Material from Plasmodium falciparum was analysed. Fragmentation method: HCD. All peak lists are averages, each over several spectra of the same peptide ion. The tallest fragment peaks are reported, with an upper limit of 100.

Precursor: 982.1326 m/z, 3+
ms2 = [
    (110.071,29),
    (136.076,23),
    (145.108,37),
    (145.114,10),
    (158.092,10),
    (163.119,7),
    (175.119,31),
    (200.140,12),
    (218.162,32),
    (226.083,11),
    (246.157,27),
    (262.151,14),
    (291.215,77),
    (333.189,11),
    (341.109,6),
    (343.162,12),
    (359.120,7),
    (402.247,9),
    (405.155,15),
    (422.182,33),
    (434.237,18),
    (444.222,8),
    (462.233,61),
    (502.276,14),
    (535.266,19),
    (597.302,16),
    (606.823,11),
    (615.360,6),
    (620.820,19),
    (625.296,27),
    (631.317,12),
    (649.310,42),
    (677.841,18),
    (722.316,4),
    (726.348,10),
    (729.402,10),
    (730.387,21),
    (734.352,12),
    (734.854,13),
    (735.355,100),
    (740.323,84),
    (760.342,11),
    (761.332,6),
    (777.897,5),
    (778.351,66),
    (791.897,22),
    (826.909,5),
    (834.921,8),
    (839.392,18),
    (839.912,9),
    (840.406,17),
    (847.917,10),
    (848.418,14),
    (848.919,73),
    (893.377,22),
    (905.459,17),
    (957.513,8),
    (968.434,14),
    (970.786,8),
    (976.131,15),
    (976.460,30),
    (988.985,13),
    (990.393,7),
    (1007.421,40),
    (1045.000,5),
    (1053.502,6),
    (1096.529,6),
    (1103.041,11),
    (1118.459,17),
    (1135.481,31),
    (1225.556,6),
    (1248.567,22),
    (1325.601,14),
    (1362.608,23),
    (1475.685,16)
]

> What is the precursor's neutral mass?
2943.376 Da. Working: subtract the proton mass 1.00728 from the m/z, then multiply by 3.

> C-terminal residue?
The residue is arginine (R).

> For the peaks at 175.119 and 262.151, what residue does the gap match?
The gap amounts to 87.032; the matching residue is serine (S) at residue mass 87.032.

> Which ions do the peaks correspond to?
b10++ = 735.355; b5+ = 740.323; b12++ = 848.919; y6+ = 778.351; b3+ = 462.233; y5+ = 649.310; y8+ = 1007.421; tag ion = 145.108; y3+ = 422.182; a1+ = 218.162; y9+ = 1135.481; y1+ = 175.119; parent-NH3+++ = 976.460; b4+ = 625.296; b1+ = 246.157; y11+ = 1362.608; immonium Y = 136.076; b11++ = 791.897; y7+ = 893.377; y10+ = 1248.567; b8++ = 620.820; y4+ = 535.266; a3+ = 434.237; b6+ = 839.392; b9++ = 677.841; y9-NH3+ = 1118.459; b13++ = 905.459; b12-NH3++ = 840.406; y12+ = 1475.685; a4+ = 597.302; y3-NH3+ = 405.155; parent-H2O+++ = 976.131; b7+ = 968.434; y2+ = 262.151; K(+144.10)ND internal = 502.276; y15++ = 988.985; NDL internal = 343.162; EK(+144.10)ND internal = 631.317; y17++ = 1103.041; y6-H2O+ = 760.342; b2+ = 333.189; y1-NH3+ = 158.092; b10-H2O++ = 726.348; b12-H2O++ = 839.912; EK(+144.10) internal = 402.247; b3-H2O+ = 444.222; NDE internal = 359.120; y8-NH3+ = 990.393; NDE-H2O internal = 341.109; y16++ = 1053.502; VEK(+144.10)N internal = 615.360; y6-NH3+ = 761.332; y16-NH3++ = 1045.000; b5-H2O+ = 722.316

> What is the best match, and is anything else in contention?
1. (+144.10)-TSEYDVEK(+144.10)NDLNIQNDENIC(+57.02)SR, 99%

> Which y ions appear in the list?
y1, y2, y3, y4, y5, y6, y7, y8, y9, y10, y11, y12, y15, y16 and y17.

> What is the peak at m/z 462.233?
mz=462.233; ion=b3+; description=the first 3 residues (TSE), charge 1+

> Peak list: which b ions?
b1, b2, b3, b4, b5, b6, b7, b8, b9, b10, b11, b12 and b13.